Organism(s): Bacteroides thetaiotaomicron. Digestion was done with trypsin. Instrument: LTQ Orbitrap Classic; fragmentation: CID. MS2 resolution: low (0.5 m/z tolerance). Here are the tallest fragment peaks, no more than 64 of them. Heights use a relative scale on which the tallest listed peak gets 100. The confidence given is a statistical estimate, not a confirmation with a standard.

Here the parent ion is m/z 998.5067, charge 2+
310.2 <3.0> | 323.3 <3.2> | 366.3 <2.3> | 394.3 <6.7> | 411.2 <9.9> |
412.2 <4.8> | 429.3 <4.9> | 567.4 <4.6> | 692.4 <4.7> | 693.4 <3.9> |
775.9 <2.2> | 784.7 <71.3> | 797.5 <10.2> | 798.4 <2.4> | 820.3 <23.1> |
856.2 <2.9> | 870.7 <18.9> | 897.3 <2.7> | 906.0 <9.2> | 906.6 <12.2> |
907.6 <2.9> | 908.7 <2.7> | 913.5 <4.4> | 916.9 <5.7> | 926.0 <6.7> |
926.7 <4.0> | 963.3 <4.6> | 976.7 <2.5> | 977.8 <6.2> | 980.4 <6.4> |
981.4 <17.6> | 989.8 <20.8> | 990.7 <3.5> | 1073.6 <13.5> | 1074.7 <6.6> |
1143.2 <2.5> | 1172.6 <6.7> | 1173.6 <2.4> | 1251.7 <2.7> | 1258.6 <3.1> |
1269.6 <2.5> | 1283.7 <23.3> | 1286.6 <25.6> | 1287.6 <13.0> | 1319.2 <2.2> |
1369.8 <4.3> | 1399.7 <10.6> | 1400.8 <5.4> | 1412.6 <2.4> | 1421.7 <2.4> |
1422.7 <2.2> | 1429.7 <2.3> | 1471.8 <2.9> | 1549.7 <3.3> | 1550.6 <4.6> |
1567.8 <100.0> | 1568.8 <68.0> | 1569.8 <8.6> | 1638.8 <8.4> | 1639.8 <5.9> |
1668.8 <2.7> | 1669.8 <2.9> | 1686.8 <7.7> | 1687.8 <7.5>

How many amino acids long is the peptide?
A total of 18 residues.

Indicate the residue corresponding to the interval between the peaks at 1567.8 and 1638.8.
A residue mass of 71.0, that of alanine (A), matches the observed gap of 71.0.

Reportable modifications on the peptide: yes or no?
None.

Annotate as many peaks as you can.
y2: 310.2
b5-H2O: 411.2
b5: 429.3
y4: 567.4
b8-H2O: 692.4
y13++: 784.7
y6: 797.5
y6 isotope: 798.4
y14++: 820.3
y15++: 870.7
y16++: 906.0
y8: 1073.6
y8 isotope: 1074.7
y9: 1172.6
y9 isotope: 1173.6
y10-NH3: 1269.6
b13-NH3: 1283.7
y10: 1286.6
y10 isotope: 1287.6
y11: 1399.7
y11 isotope: 1400.8
b14-NH3: 1412.6
b14: 1429.7
y13-H2O: 1549.7
y13: 1567.8
y13 isotope: 1568.8
y14: 1638.8
y14 isotope: 1639.8
b16-H2O: 1668.8
b16: 1686.8
b16 isotope: 1687.8

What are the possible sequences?
ANATAPAINVFETEKEYK, probability 0.99

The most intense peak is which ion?
m/z 1567.8: y13, the last 13 residues (PAINVFETEKEYK), charge 1+.

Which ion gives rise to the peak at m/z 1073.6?
The peak at m/z 1073.6 comes from y8, that is, the last 8 residues (FETEKEYK), charge 1+.

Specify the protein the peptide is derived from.
Heat shock protein Hsp20 (ERS852557_02001, A0A174RZ40), residues 27 to 44 (shared; other genes: 2).